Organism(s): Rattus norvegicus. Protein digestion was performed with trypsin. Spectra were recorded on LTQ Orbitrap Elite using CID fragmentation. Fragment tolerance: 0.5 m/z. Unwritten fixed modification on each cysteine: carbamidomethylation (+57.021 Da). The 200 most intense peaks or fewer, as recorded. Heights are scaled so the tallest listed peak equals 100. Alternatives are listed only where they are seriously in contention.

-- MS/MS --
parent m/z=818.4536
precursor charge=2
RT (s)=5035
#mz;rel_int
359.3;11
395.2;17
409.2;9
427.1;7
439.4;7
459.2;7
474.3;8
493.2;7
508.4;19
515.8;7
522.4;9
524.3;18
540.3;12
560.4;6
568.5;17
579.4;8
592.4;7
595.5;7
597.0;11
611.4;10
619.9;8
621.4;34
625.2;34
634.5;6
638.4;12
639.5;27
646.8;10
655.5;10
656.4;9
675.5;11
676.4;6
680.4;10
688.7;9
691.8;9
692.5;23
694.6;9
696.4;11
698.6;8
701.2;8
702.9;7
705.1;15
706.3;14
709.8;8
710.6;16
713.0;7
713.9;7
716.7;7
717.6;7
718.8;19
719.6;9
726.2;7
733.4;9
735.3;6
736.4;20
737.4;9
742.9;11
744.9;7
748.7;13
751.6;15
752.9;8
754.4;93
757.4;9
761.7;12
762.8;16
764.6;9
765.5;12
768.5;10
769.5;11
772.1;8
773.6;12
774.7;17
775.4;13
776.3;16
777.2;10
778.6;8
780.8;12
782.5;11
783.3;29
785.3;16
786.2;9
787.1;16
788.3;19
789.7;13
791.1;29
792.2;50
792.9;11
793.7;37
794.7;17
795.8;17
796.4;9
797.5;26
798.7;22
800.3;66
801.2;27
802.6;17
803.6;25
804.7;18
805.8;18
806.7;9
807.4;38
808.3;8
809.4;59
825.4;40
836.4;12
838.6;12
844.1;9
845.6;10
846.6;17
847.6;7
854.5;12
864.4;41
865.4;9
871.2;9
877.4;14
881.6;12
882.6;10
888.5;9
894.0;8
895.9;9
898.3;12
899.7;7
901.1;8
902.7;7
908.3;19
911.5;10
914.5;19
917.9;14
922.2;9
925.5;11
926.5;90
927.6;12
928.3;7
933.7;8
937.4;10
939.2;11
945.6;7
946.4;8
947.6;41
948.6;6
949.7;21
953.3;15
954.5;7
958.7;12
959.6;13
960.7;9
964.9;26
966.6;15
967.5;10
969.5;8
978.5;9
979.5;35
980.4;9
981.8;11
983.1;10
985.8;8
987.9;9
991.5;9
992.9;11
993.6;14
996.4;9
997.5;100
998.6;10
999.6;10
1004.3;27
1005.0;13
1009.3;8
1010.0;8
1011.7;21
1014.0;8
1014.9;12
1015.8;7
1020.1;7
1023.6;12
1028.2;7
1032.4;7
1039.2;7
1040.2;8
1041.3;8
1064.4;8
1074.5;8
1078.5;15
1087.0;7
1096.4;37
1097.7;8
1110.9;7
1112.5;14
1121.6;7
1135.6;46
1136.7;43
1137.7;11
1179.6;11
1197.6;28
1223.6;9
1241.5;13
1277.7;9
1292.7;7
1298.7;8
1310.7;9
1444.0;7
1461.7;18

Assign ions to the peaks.
y3	395.2
y4	524.3
y5	625.2
y6	754.4
y7	825.4
y8	926.5
y9	997.5
y10	1096.4
y11	1197.6
y12	1310.7
b4	439.4
b5	540.3
b6	639.5
b7	710.6
b10	1011.7
b13	1298.7
y11-H2O	1179.6
y12-H2O	1292.7
b5-H2O	522.4
b6-H2O	621.4
b7-H2O	692.5
prec-H2O++	809.4
y8 M+1	927.6
y9 M+1	998.6

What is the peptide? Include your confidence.
LLVITVATAETEGYR (0.99)